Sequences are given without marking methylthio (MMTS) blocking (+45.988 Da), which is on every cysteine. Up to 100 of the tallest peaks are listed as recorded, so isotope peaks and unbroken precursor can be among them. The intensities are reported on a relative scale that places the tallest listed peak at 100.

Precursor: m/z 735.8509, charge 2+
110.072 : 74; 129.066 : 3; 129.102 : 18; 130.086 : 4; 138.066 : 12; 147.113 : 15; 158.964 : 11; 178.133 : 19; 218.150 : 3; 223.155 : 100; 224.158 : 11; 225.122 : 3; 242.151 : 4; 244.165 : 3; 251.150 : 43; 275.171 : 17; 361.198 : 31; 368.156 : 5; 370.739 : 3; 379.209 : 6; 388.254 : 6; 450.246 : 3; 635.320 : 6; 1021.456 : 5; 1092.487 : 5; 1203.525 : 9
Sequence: HIQAGQCGNQIGAK
Reliability: about even, 50%
Could also be: HLQAGQCGNQIGAK, about even, 50%
Measured neutral mass: 1469.687 Da
Assigned peaks for the first candidate:
immonium H	110.07
int. AG	129.07
y1-18	129.10
y1-17	130.09
y1	147.11
y2	218.15
a2	223.16
a2+i	224.16
int. IQ	242.15
b2	251.15
y3	275.17
b3-18	361.20
b3	379.21
y4	388.25
b4	450.25
b6	635.32
y10	1021.46
y11	1092.49
y12-17	1203.53

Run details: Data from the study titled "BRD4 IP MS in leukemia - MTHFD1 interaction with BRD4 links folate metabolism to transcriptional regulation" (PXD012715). Organism of origin: Homo sapiens. Digest: trypsin. Instrument: Q Exactive; fragmentation: HCD.